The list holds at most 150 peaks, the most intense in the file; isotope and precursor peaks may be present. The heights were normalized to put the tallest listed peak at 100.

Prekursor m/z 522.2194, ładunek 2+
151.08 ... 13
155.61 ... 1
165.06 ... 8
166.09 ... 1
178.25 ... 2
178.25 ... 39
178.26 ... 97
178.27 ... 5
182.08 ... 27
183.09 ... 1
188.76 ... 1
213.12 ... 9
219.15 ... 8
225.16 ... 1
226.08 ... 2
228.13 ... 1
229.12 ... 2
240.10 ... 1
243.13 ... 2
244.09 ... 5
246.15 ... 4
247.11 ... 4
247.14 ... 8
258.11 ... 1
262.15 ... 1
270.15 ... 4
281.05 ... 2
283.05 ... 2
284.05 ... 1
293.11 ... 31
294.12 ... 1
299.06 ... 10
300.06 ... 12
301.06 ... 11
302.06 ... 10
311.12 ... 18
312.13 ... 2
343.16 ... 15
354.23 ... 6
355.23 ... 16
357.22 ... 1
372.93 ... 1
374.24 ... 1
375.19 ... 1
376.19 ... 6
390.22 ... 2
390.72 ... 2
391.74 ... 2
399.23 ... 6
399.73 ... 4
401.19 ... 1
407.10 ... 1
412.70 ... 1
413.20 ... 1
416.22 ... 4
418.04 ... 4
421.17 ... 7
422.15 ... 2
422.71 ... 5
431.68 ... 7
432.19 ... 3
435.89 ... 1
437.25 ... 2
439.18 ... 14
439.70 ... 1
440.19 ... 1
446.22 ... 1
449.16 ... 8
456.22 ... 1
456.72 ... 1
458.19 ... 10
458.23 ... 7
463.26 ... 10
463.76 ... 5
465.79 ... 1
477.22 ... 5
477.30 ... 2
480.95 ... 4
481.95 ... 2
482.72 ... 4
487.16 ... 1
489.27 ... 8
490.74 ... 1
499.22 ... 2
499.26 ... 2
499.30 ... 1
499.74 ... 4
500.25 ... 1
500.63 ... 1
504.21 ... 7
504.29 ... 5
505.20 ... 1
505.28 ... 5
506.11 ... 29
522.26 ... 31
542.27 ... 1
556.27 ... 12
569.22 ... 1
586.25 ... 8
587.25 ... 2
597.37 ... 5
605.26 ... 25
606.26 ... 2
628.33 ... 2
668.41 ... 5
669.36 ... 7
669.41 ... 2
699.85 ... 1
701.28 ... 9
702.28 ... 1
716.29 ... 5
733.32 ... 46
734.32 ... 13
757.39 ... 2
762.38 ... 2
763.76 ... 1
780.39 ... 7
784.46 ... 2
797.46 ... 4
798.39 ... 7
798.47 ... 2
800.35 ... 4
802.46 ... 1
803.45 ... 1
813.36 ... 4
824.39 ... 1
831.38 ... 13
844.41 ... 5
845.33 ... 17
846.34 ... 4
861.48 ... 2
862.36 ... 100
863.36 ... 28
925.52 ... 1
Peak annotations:
182.08  y1
311.12  y2
439.18  y3
586.25  y4
701.28  y5
800.35  y6
244.09  b2
343.16  b3
458.19  b4
605.26  b5
733.32  b6
862.36  b7
293.11  y2-H2O
421.17  y3-H2O
422.15  y3-NH3
569.22  y4-NH3
226.08  b2-H2O
716.29  b6-NH3
845.33  b7-NH3
229.12  internal EV
240.10  internal QE-H2O
258.11  internal QE
183.09  y1 isotope
294.12  y2-H2O isotope
312.13  y2 isotope
440.19  y3 isotope
587.25  y4 isotope
606.26  b5 isotope
702.28  y5 isotope
734.32  b6 isotope
846.34  b7-NH3 isotope
863.36  b7 isotope
Leading candidate: NEVDFQEY
Confidence: very high, 99%
Calculated mass: 1042.4244 Da; Explained intensity: 41%; Source protein: Protein S100-A4 (S100A4, P26447); Organism: Homo sapiens; Order not shown by the fragments: N1-E2

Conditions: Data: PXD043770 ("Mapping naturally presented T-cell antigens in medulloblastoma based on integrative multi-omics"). The sample under study is from Homo sapiens. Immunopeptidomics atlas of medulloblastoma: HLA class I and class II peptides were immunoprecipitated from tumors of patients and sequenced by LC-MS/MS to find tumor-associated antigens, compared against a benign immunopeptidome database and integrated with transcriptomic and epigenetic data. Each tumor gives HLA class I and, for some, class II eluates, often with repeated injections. Prep note: protease digestion skipped. The instrument was Orbitrap Fusion Lumos, and the fragmentation method was CID.